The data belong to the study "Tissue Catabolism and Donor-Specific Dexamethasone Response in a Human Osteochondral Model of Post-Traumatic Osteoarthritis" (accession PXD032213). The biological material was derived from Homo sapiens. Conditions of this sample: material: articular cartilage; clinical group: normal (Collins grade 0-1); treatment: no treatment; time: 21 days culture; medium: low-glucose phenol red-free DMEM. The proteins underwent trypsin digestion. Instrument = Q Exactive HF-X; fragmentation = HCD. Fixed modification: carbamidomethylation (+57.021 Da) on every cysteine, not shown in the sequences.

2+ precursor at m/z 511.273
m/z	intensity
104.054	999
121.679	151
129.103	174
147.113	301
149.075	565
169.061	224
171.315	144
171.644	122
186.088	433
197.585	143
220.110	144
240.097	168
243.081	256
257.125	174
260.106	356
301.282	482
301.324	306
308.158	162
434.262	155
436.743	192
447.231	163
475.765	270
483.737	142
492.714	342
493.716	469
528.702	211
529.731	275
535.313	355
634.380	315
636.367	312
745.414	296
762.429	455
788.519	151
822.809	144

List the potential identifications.
MQQVTSSLK, 99%

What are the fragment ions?
104.054 imm. M, 129.103 y1-H2O, 147.113 y1, 243.081 b2-NH3, 260.106 b2, 434.262 y4, 436.743 y8-H2O++, 535.313 y5, 634.380 y6, 745.414 y7-NH3, 762.429 y7